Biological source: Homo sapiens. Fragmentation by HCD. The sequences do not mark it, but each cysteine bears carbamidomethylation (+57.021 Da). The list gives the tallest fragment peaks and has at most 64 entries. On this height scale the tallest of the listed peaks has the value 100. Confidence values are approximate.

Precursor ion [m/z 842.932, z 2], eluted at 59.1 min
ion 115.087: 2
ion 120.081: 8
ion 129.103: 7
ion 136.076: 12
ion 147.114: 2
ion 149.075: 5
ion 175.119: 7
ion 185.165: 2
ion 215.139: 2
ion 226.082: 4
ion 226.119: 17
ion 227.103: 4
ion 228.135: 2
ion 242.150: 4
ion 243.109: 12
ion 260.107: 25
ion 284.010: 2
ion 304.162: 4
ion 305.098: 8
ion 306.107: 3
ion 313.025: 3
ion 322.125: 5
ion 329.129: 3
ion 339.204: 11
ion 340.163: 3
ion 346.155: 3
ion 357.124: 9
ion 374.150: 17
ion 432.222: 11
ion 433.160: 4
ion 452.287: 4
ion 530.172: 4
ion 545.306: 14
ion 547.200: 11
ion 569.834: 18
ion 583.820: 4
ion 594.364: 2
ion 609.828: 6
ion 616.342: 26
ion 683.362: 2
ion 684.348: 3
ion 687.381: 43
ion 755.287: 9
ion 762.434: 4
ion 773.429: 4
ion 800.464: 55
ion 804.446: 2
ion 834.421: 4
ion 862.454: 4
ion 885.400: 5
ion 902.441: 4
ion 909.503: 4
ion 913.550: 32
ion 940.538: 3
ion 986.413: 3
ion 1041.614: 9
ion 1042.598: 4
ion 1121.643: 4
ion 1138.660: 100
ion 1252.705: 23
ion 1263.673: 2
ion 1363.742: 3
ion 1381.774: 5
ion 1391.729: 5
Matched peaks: 1138.660 [y10], 800.464 [y7], 687.381 [y6], 913.550 [y8], 616.342 [y5], 260.107 [internal-MQ], 1252.705 [y11], 569.834 [y10++], 226.119 [internal-PQ], 374.150 [internal-MQN], 545.306 [y4], 243.109 [internal-QN], 547.200 [b4], 432.222 [y3], 339.204 [internal-PQI], 755.287 [b6-NH3], 1041.614 [y9], 305.098 [b2], 175.119 [y1], 885.400 [b7], 304.162 [y2], 1121.643 [y10-NH3], 452.287 [internal-PQIL], 242.150 [internal-QI], 433.160 [b3], 530.172 [b4-NH3], 834.421 [precursor-NH3++], 340.163 [internal-QNP], 1363.742 [y12-NH3], 594.364 [internal-PQILAA]
Candidate sequences:
#1 (+42.01)-MMQNPQILAALQER (confidence 0.99)
Mods: acetylation on the N-terminus | Molecular formula: C71H121N21O22S2 | Monoisotopic mass: 1683.8436 Da | Cleavages seen: 12 of 13 | Protein match: Nucleosome assembly protein 1-like 1 (NAP1L1, P55209) | Position in protein: 42-55 | Measured neutral mass: 1683.849 Da